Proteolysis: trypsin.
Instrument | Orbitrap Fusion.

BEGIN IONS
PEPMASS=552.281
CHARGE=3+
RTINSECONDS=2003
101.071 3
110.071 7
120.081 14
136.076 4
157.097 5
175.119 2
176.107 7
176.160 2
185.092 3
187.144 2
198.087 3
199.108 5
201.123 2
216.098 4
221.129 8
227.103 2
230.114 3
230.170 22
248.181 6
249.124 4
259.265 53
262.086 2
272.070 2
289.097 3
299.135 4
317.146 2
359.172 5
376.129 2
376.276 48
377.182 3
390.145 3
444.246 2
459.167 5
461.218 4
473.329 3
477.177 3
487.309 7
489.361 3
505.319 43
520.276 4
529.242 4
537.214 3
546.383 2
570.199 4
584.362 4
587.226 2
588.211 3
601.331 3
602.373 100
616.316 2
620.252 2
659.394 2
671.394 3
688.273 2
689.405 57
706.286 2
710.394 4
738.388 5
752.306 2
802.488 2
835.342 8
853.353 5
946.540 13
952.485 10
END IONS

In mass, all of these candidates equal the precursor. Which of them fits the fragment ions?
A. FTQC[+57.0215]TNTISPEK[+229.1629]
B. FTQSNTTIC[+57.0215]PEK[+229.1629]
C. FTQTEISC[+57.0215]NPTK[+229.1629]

Answer: A
The counts of b and y ions that match are 10 for A, 5 for B and 3 for C.

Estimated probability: 99%
Identified fragments:
376.276 y1
505.319 y2
602.373 y3
689.405 y4
802.488 y5
249.124 b2
377.182 b3
537.214 b4
752.306 b6
853.353 b7
487.309 y2-H2O
584.362 y3-H2O
671.394 y4-H2O
359.172 b3-H2O
620.252 b5-H2O
835.342 b7-H2O
221.129 a2
157.097 internal SP-CO
185.092 internal SP
198.087 internal TN-H2O
199.108 internal PE-CO
201.123 internal IS
216.098 internal TN
227.103 internal PE
230.114 internal TQ
262.086 internal C[+57.0215]T
289.097 internal QC[+57.0215]
299.135 internal TNT-H2O
317.146 internal TNT
376.129 internal C[+57.0215]TN
390.145 internal TQC[+57.0215]
477.177 internal C[+57.0215]TNT
101.071 immonium Q
120.081 immonium F
230.170 cleaved tag